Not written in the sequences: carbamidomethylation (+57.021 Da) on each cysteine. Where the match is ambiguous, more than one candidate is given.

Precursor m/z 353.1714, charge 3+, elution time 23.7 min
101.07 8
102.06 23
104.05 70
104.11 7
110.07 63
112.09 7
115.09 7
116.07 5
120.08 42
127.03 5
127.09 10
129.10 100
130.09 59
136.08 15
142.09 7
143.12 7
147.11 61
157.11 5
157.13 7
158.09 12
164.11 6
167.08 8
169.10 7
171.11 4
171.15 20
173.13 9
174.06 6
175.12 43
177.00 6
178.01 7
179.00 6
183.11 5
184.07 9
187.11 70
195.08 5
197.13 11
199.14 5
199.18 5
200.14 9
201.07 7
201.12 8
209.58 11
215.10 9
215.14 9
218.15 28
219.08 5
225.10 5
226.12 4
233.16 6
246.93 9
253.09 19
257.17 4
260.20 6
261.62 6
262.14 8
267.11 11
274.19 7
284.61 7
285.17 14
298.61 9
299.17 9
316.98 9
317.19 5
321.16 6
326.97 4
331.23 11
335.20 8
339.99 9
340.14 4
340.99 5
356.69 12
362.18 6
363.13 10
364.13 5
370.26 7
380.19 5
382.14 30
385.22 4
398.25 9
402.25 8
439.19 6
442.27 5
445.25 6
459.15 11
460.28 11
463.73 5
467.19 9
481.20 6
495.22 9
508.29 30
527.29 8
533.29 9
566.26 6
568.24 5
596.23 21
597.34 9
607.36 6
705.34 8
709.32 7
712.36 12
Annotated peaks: y1 at 147.11, y2 at 218.15, y3 at 331.23, y4 at 460.28, y5 at 597.34, y5²⁺ at 299.17, y6 at 712.36, y6²⁺ at 356.69, y8²⁺ at 463.73, y1-H2O at 129.10, y1-NH3 at 130.09, y2-H2O at 200.14, y2-NH3 at 201.12, y4-H2O at 442.27, a2 at 219.08, int(HEI-H2O) at 362.18, int(DHE-H2O) at 364.13, int(HEI) at 380.19, int(DHE) at 382.14, int(DVDH) at 467.19, int(VDHE) at 481.20, int(DHEI) at 495.22, imm(E) at 102.06, imm(M) at 104.05, imm(H) at 110.07
Best match: MDVDHEIAK, confident
Molecular formula: C44H72N12O16S; Calculated mass: 1056.4910 Da; Backbone bonds with an ion: 7 of 8; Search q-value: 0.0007; Precursor neutral mass: 1056.492 Da; Order not shown by the fragments: D2-V3
Probably co-isolated: RQLEMQVR [z=3] - y1 at 175.12, y2 at 274.19, b2 at 285.17, b3 at 398.25, y3 at 402.25, b4 at 527.29, y4 at 533.29

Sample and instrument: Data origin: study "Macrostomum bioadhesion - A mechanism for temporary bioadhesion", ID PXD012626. Material from Macrostomum lignano was analysed. Sample details: strain: DV1. Proteins were cut into peptides with trypsin. Fragmentation: HCD; instrument: Q Exactive.